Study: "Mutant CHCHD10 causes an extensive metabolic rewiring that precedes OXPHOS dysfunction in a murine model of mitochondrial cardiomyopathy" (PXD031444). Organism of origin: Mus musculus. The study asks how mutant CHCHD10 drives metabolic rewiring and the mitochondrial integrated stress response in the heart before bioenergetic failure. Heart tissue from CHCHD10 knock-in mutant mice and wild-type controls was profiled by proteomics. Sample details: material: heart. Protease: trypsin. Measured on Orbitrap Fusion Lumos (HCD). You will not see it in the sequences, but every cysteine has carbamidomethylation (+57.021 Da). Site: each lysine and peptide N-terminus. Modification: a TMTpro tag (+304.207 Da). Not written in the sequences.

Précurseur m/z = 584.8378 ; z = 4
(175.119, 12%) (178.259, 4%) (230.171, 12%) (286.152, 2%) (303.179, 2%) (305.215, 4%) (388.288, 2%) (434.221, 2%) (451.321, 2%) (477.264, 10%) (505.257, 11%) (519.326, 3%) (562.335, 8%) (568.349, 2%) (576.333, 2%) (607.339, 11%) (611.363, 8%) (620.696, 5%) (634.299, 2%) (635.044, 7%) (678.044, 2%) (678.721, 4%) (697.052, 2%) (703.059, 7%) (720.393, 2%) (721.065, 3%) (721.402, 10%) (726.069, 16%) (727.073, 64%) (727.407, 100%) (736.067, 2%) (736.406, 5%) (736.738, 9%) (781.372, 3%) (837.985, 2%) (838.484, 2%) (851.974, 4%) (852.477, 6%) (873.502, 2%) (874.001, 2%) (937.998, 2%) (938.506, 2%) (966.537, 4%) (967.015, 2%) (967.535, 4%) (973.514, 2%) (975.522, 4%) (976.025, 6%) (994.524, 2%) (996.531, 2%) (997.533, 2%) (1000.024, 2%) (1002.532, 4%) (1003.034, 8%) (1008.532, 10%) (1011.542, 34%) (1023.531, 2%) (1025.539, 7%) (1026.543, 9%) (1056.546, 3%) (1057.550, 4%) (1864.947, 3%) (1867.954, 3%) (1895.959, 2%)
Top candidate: GDVKDKFEAMQR
Conf.: 0.99
Modifications: only the fixed ones
Chemical formula: C84[13C]21H173N21[15N]6O29S
Precursor mass error: +3.5 ppm
Matched intensity: 21%
Bonds covered: 9 of 11
Protein: Nexilin (Nexn, A0A0G2JEX1)
Position in protein: 29-40
Peak annotations: 175.119 y1; 286.152 y2-17; 303.179 y2; 305.215 intact tag; 434.221 y3; 477.264 b2; 505.257 y4; 519.326 b6^3; 562.335 b5^2; 568.349 b7^3; 576.333 b3; 607.339 y7^2; 611.363 b8^3; 620.696 y10^3; 634.299 y5; 635.044 b9^3; 678.721 b10^3; 781.372 y6